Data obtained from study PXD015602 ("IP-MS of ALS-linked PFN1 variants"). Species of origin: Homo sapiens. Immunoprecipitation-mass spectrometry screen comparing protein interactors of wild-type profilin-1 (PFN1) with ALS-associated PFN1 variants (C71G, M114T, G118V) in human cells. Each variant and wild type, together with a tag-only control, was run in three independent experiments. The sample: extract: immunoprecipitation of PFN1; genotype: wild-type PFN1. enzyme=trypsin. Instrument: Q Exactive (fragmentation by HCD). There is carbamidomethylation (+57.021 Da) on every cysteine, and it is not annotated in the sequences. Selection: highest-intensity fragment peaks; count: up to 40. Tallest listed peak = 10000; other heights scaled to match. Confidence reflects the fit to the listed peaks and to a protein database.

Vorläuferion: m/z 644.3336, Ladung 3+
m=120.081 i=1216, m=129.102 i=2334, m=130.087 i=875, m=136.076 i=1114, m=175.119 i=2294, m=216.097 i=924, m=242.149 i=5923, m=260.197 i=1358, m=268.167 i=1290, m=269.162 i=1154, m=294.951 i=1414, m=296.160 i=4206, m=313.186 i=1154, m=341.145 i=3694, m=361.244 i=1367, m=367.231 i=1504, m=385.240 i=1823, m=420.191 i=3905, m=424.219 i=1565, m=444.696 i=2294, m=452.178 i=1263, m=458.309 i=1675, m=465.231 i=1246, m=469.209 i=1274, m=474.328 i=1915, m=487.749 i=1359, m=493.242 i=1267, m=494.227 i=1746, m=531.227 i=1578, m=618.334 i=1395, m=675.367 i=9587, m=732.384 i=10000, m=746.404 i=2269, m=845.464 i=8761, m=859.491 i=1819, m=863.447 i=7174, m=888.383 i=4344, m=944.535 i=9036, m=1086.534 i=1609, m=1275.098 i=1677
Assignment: KM(+31.99)QPDQQVVINCAIVR
Posterior probability: 85%
PTMs: dioxidation on M2 | Elemental formula: C80H139N25O26S2 | Calculated monoisotopic mass: 1929.9765 Da | Precursor error: +1.3 ppm | Explained intensity: 45% | Cleavages seen: 8 of 15 | Protein match: Vasodilator-stimulated phosphoprotein (VASP, P50552) | Taxon: Homo sapiens | Precursor neutral mass: 1929.979 Da | Stretches of unproven order: K1-Q3, P4-Q7, A13-V15
Fragment ions: 175.119: y1, 341.145: int(QPD), 420.191: b3, 444.696: b7++, 458.309: y4, 494.227: b8++, 618.334: y5, 732.384: y6, 845.464: y7, 888.383: b7, 944.535: y8, 1086.534: b9